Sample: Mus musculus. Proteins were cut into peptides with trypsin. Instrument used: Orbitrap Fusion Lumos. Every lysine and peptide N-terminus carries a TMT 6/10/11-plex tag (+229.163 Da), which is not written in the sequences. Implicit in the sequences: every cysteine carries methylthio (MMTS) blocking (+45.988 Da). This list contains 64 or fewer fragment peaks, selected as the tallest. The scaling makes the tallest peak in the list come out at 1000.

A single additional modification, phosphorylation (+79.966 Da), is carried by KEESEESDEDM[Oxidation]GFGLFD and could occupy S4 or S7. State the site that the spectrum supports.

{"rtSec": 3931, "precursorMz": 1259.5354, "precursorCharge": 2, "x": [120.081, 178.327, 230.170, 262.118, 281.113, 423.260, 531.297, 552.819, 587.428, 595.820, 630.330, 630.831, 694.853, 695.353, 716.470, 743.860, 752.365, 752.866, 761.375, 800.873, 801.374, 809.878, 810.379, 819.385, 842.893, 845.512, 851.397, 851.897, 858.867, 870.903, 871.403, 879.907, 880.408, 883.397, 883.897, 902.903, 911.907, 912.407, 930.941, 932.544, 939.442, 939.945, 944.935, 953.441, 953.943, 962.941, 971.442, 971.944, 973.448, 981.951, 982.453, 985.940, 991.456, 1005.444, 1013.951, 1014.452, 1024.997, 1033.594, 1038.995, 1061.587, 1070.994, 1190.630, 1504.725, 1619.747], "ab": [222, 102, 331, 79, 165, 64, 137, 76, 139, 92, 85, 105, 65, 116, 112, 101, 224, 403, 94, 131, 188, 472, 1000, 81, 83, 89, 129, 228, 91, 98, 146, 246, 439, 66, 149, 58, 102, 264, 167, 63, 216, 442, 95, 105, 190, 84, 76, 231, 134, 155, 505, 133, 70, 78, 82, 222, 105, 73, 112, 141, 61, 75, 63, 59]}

So it is S7: KEESEES[Phospho]DEDM[Oxidation]GFGLFD. Putting the modification on S7 matches b4 at 932.544, b5 at 1061.587 and b6 at 1190.630; putting it on S4 does not.

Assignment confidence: confident
Marked peaks: {"immonium F": 120.081, "tag ion": 230.170, "y2": 281.113, "b1": 587.428, "b2": 716.470, "b9-H3PO4(2+)": 752.365, "b9-H3PO4(2+) 13C": 752.866, "b10-H3PO4(2+)": 809.878, "b3": 845.512, "b10(2+)": 858.867, "b11-H3PO4(2+)": 883.397, "b12-H3PO4(2+)": 911.907, "b4": 932.544, "b14-H3PO4(2+)": 1013.951, "a5": 1033.594, "b5": 1061.587, "b6": 1190.630}